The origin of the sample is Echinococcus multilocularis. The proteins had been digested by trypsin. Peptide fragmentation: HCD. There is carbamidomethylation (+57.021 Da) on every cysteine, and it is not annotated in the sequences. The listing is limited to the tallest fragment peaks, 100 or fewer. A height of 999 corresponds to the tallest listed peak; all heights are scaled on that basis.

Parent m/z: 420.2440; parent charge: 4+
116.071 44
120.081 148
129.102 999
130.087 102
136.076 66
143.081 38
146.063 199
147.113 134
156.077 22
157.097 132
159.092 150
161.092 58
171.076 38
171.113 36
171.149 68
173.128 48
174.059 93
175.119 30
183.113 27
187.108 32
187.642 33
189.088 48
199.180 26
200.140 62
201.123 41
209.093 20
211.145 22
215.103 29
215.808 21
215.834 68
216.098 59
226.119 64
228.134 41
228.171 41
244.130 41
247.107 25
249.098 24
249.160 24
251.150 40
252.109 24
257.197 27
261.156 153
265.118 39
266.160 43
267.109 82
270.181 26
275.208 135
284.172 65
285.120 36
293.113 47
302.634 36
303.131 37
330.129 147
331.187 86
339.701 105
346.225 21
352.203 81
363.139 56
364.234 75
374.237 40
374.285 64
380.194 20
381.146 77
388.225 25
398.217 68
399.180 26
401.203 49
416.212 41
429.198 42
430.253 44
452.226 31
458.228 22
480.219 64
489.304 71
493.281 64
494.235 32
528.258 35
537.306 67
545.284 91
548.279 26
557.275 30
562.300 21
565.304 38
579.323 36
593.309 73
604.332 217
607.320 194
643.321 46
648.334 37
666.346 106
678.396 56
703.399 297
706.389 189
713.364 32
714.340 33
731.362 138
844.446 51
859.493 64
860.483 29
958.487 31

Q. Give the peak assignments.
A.
  147.113 y1 +K
  275.208 y2 +K
  187.642 y3²⁺ +V
  489.304 y4 +D
  604.332 y5 +D
  703.399 y6 +V
  352.203 y6²⁺
  859.493 y8 +GV
  430.253 y8²⁺
  364.234 b3 +LIH
  493.281 b4 +E
  607.320 b5 +N
  706.389 b6 +V
  129.102 y1-H2O
  130.087 y1-NH3
  257.197 y2-H2O
  346.225 b3-H2O
  199.180 a2
  579.323 a5
  678.396 a6
  270.181 internal VLG
  330.129 internal VDD
  380.194 internal IHE
  429.198 internal VVDD
  458.228 internal DDVK
  480.219 internal HENV
  494.235 internal IHEN

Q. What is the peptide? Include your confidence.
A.
1. LIHENVLGVVDDVKK, probability 0.99

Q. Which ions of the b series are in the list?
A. b3, b4, b5 and b6.

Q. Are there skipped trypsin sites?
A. Missed cleavage count: 1; located after K14.

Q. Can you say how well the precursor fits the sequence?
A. Theoretical m/z = 420.2438, thus error = +0.5 ppm.